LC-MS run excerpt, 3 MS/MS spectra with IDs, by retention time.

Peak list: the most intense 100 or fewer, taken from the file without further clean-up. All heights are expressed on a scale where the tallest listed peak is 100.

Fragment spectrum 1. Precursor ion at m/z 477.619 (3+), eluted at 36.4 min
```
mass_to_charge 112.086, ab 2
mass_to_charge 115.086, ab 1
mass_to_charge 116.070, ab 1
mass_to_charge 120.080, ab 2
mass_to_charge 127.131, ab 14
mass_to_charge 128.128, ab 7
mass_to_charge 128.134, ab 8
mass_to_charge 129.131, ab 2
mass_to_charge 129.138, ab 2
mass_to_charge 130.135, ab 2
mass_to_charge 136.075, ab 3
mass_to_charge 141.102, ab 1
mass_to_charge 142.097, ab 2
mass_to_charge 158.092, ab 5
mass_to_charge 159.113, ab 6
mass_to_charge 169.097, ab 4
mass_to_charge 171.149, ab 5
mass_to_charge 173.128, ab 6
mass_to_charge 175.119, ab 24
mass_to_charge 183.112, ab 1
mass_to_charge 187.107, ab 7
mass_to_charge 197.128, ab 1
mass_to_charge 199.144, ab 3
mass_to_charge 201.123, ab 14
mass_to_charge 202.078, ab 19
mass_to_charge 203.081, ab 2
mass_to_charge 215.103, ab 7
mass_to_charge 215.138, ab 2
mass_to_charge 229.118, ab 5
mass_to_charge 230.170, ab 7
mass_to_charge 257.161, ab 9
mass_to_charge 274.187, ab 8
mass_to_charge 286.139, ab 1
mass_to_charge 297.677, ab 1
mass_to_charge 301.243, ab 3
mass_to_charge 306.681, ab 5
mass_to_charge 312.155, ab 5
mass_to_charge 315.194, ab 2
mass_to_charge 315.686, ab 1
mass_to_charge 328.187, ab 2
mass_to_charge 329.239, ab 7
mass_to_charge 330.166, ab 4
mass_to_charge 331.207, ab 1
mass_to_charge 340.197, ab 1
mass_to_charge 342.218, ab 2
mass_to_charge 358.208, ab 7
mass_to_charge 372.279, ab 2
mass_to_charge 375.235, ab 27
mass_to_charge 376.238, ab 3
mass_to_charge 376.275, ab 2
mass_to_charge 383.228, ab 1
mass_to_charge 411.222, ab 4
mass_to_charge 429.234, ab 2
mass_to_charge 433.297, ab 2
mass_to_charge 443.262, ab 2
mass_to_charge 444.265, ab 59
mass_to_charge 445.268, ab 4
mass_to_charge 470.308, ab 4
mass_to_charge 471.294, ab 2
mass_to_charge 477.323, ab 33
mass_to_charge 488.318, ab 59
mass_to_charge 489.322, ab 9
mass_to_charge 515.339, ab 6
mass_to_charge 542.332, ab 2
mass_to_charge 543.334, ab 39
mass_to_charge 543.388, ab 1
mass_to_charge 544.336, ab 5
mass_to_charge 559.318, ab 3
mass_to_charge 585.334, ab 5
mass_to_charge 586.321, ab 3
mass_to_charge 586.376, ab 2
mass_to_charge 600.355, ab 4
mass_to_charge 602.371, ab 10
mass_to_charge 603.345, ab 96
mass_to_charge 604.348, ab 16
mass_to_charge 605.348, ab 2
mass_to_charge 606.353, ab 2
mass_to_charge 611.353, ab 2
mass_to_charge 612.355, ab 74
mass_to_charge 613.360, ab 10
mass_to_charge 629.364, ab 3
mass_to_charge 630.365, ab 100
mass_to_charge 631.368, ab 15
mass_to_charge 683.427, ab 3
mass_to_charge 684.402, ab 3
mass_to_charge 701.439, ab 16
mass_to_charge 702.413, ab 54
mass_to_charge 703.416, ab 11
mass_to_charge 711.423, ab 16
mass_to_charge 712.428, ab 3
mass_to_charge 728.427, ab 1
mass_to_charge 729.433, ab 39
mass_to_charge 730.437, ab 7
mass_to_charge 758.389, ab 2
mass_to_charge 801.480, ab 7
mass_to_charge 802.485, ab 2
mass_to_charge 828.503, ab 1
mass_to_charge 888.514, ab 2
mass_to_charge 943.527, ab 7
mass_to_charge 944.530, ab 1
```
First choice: (+229.16)-VDVSVVDLTVR
Estimated probability: 0.99
Alternative assignments: nothing close
Formula: C60[13C]4H112N15[15N]O20 | Order not shown by the fragments: none
Assigned peaks: 112.09: imm(R-NH3) | 127.13: tag reporter | 128.13: tag reporter | 128.13: tag reporter | 129.13: tag reporter | 129.14: tag reporter | 130.14: tag reporter | 158.09: y1-NH3 | 159.11: internal-VS-CO | 169.10: internal-VS-H2O | 171.15: internal-VV-CO | 173.13: internal-TV-CO | 175.12: y1 | 183.11: internal-TV-H2O | 187.11: internal-VS | 197.13: internal-LT-H2O | 199.14: internal-VV | 201.12: internal-TV | 215.10: internal-DV | 215.14: internal-LT | 229.12: internal-DL | 230.17: intact tag | 257.16: y2-NH3 | 274.19: y2 | 301.24: a1 | 312.16: internal-DLT-H2O | 328.19: internal-VDL | 329.24: b1 | 330.17: internal-DLT | 358.21: y3-NH3 | 375.24: y3 | 376.24: y3 13C | 429.23: internal-VDLT | 444.27: b2 | 445.27: b2 13C | 470.31: y4-H2O | 471.29: y4-NH3 | 488.32: y4 | 489.32: y4 13C | 515.34: a3 | 543.33: b3 | 544.34: b3 13C | 585.33: y5-H2O | 586.32: y5-NH3 | 602.37: a4 | 603.35: y5 | 604.35: y5 13C | 605.35: y5 13C2 | 612.36: b4-H2O | 613.36: b4-H2O 13C | 630.37: b4 | 631.37: b4 13C | 684.40: y6-H2O | 701.44: a5 | 702.41: y6 | 703.42: y6 13C | 711.42: b5-H2O | 712.43: b5-H2O 13C | 729.43: b5 | 730.44: b5 13C | 801.48: y7 | 802.49: y7 13C | 828.50: b6 | 888.51: y8 | 943.53: b7 | 944.53: b7 13C

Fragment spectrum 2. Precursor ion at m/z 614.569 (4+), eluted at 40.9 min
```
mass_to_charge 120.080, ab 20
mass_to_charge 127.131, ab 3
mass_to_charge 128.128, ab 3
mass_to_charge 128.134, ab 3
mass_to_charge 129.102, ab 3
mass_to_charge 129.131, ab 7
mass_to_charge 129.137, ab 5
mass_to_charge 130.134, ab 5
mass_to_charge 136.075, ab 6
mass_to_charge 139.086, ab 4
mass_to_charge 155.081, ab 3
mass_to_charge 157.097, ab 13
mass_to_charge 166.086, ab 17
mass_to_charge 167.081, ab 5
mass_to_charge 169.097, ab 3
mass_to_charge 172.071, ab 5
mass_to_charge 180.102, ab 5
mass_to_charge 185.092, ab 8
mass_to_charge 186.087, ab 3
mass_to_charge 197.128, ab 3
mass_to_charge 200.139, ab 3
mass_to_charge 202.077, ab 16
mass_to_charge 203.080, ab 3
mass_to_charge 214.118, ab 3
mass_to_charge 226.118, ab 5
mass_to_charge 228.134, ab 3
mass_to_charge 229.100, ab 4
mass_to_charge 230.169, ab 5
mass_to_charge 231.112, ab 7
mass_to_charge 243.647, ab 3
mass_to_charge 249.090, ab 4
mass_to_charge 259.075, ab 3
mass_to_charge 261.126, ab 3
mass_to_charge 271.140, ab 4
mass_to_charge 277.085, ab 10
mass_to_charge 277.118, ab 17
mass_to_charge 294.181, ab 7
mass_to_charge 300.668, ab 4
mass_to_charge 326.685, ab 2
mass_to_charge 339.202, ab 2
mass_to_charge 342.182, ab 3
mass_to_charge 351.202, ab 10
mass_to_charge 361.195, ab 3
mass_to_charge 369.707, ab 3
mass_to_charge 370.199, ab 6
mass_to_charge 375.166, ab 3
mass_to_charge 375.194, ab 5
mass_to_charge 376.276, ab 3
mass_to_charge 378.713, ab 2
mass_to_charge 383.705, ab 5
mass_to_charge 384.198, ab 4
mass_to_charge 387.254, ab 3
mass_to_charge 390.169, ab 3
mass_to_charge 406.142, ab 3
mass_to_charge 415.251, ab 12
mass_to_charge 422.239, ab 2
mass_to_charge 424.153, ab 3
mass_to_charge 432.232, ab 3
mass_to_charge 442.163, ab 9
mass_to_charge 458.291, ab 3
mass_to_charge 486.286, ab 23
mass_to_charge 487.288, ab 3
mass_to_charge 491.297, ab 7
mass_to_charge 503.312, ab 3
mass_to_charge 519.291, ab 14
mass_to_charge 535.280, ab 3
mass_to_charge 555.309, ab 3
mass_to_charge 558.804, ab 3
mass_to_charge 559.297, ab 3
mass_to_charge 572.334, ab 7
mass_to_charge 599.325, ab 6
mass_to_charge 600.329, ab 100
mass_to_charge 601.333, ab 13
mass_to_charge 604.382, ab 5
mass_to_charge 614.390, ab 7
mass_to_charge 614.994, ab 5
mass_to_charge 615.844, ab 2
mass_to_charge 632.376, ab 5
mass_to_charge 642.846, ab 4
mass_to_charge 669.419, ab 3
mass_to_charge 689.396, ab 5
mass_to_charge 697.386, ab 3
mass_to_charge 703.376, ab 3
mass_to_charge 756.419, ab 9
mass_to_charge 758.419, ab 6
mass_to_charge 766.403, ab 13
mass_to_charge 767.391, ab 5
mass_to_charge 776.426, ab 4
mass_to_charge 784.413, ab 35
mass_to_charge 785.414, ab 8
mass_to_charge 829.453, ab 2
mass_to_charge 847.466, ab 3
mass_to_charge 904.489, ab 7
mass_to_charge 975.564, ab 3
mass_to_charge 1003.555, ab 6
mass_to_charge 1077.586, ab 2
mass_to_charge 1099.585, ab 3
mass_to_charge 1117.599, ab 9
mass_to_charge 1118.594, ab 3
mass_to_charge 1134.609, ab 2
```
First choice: (+229.16)-GGAANPSPPVGPALGSAGVNIM(+15.99)EF
Estimated probability: 0.90
Alternative assignments: nothing close
Formula: C105[13C]4H172N27[15N]O34S | Order not shown by the fragments: G1-A3, P8-V10, P12-I21, M22-E23
Assigned peaks: 120.08: imm(F) | 127.13: tag reporter | 128.13: tag reporter | 128.13: tag reporter | 129.10: internal-VG-CO | 129.13: tag reporter | 129.14: tag reporter | 130.13: tag reporter | 155.08: internal-GP | 157.10: internal-VG | 166.09: y1 | 167.08: internal-PS-H2O | 169.10: internal-PA | 185.09: internal-PS | 186.09: internal-AN | 197.13: internal-PV | 200.14: internal-NI-CO | 214.12: internal-VN | 226.12: internal-GPA | 228.13: internal-NI | 230.17: intact tag | 249.09: internal-M(+15.99)E-CO | 259.08: internal-M(+15.99)E-H2O | 261.13: internal-IM(+15.99) | 271.14: internal-GVN | 277.09: internal-M(+15.99)E | 277.12: y2-H2O | 294.18: internal-PPV | 339.20: internal-GPAL | 351.20: internal-PPVG | 375.17: internal-NIM(+15.99) | 387.25: a3 | 390.17: internal-IM(+15.99)E | 415.25: b3 | 422.24: internal-PVGPA | 424.15: y3-H2O | 442.16: y3 | 458.29: a4 | 486.29: b4 | 487.29: b4 13C | 519.29: internal-PPVGPA | 572.33: a5 | 600.33: b5 | 601.33: b5 13C | 697.39: b6 | 756.42: a7 | 766.40: b7-H2O | 767.39: b7-NH3 | 784.41: b7 | 785.41: b7 13C | 1077.59: b10 | 1134.61: b11

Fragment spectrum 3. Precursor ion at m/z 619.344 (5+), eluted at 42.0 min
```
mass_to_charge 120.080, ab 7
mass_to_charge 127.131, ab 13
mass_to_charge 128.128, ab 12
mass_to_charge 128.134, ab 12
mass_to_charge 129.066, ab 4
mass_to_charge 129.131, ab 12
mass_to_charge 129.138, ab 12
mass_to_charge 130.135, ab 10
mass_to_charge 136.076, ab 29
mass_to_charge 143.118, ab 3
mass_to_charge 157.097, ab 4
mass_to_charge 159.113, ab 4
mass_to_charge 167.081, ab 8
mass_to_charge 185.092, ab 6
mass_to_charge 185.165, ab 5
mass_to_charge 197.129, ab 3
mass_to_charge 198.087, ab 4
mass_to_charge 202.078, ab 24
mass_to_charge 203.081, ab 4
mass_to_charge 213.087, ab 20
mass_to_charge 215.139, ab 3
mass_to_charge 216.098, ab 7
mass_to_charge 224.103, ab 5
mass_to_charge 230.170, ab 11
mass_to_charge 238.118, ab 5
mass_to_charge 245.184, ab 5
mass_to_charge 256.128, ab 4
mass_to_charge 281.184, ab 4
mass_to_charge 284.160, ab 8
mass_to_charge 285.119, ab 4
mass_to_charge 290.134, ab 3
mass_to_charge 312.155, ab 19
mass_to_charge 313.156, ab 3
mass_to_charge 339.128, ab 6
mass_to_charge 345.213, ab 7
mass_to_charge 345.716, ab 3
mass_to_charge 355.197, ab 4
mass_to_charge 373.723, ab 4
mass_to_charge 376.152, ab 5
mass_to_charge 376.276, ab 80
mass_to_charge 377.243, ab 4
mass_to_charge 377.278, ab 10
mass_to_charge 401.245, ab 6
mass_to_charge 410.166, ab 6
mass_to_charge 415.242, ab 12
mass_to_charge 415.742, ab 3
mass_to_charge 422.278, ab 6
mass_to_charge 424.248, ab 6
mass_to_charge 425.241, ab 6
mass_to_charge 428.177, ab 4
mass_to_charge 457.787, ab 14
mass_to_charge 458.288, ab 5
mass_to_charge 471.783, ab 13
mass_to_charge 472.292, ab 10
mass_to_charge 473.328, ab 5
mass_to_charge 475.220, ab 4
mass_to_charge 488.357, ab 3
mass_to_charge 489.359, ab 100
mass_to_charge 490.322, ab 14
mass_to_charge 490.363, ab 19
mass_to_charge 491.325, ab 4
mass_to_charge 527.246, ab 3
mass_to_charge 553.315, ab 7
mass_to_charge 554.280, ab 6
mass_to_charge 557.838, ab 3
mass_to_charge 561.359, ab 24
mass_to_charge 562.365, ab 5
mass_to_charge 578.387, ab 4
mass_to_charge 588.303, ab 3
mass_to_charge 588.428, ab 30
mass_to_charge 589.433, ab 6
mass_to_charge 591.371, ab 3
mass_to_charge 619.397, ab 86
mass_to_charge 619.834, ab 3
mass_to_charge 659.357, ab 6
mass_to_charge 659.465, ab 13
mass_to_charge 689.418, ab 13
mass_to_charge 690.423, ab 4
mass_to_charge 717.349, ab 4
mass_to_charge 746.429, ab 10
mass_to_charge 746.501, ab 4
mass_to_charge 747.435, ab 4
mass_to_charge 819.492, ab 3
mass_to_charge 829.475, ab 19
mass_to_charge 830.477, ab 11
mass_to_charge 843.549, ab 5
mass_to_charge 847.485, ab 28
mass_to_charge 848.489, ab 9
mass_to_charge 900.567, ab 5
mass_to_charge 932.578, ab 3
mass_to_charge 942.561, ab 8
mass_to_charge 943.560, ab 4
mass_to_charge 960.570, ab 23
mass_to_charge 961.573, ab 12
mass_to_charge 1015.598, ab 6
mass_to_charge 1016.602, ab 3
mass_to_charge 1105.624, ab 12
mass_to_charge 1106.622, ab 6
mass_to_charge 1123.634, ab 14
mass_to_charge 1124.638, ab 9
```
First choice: (+229.16)-FLAQGTIYPDVIESQSVN(+0.98)GPSAVIK(+229.16)
Estimated probability: 0.98
Alternative assignments: nothing close
Formula: C135[13C]8H228N30[15N]2O43 | Order not shown by the fragments: G5-T6, P9-S16
Assigned peaks: 120.08: imm(F) | 127.13: tag reporter | 128.13: tag reporter | 128.13: tag reporter | 129.13: tag reporter | 129.14: tag reporter | 130.14: tag reporter | 136.08: imm(Y) | 157.10: internal-PS-CO | 167.08: internal-PS-H2O | 185.09: internal-PS | 197.13: internal-TI-H2O | 198.09: internal-SQ-H2O | 213.09: internal-PD | 215.14: internal-TI | 216.10: internal-SQ | 230.17: intact tag | 238.12: internal-PSA-H2O | 245.18: y2++ | 256.13: internal-PSA | 312.16: internal-PDV | 313.16: internal-PDV 13C | 355.20: internal-PSAV | 376.15: internal-YPD | 376.28: y1 | 377.24: b1 | 377.28: y1 13C | 422.28: y6++ | 425.24: internal-PDVI | 475.22: internal-YPDV | 489.36: y2 | 490.32: b2 | 490.36: y2 13C | 491.33: b2 13C | 554.28: internal-PDVIE | 557.84: y9++ | 561.36: b3 | 562.37: b3 13C | 588.43: y3 | 589.43: y3 13C | 659.47: y4 | 689.42: b4 | 690.42: b4 13C | 746.50: y5 | 819.49: a6 | 829.48: b6-H2O | 830.48: b6-H2O 13C | 843.55: y6 | 847.49: b6 | 848.49: b6 13C | 900.57: y7 | 932.58: a7 | 942.56: b7-H2O | 943.56: b7-H2O 13C | 960.57: b7 | 961.57: b7 13C | 1015.60: y8 | 1016.60: y8 13C | 1105.62: b8-H2O | 1106.62: b8-H2O 13C | 1123.63: b8 | 1124.64: b8 13C

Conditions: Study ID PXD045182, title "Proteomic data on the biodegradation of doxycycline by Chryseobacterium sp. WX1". Species: Chryseobacterium sp. P567. Conditions of this sample: strain: WX1; material: cells; time: 24 h; medium: doxycycline degradation medium. Proteolytic enzyme: trypsin. Fragmentation by HCD; spectra measured on Orbitrap Exploris 480.